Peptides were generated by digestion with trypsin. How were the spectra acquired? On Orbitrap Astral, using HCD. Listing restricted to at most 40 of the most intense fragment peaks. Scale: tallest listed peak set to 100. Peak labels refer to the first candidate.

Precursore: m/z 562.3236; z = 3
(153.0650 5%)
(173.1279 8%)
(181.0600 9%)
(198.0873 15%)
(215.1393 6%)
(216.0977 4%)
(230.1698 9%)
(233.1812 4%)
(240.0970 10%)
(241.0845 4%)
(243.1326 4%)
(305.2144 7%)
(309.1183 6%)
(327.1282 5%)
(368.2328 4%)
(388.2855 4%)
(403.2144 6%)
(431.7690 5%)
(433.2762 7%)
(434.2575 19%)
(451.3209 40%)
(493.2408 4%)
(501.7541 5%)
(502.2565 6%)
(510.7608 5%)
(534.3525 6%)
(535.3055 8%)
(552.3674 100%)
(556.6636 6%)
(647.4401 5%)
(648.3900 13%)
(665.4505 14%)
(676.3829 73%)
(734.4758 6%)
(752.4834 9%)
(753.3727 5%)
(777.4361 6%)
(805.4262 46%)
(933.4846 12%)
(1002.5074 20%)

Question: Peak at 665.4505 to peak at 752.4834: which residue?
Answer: The step is 87.0329; serine (S) has residue mass 87.0320 and matches it.

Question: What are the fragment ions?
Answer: internal QS-H2O at 198.0873, internal LT at 215.1393, internal QS at 216.0977, internal EI at 243.1326, intact tag at 305.2144, y4-NH3^2+ at 368.2328, y5-H2O^2+ at 431.7690, b1 at 434.2575, y1 at 451.3209, y2-H2O at 534.3525, a2 at 535.3055, y2 at 552.3674, y3-H2O at 647.4401, a3 at 648.3900, y3 at 665.4505, b3 at 676.3829, y4-H2O at 734.4758, y4 at 752.4834, a4 at 777.4361, b4 at 805.4262, b5 at 933.4846, b6-H2O at 1002.5074

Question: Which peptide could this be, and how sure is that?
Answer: (tmtpro)-EEIEQSLTK(tmtpro)
Estimated confidence: 0.99

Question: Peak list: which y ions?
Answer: y1, y2, y3 and y4.

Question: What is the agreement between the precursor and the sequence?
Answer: The mass error is -3.0 ppm, as the calculated m/z is 562.3253.

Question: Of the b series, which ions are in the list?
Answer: b1, b3, b4 and b5.